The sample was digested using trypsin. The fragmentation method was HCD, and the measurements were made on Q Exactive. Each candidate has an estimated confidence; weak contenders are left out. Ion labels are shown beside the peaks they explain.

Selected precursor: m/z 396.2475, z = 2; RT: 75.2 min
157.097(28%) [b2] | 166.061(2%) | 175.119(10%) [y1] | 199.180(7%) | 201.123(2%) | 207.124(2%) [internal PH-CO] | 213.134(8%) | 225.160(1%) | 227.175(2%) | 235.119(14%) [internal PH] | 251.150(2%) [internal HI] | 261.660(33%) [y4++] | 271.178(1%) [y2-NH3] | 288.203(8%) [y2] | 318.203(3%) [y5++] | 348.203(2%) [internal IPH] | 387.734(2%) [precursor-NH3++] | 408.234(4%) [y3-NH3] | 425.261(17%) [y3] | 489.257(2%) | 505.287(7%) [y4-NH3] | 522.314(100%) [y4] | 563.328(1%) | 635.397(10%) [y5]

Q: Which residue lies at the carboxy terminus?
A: Arginine [R].

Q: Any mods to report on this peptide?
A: No modifications to list.

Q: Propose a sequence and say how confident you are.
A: VGIPHIR, very strong

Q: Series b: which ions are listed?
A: b2.

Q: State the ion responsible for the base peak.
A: That's y4 at m/z 522.314, in other words the last 4 residues (PHIR), charge 1+.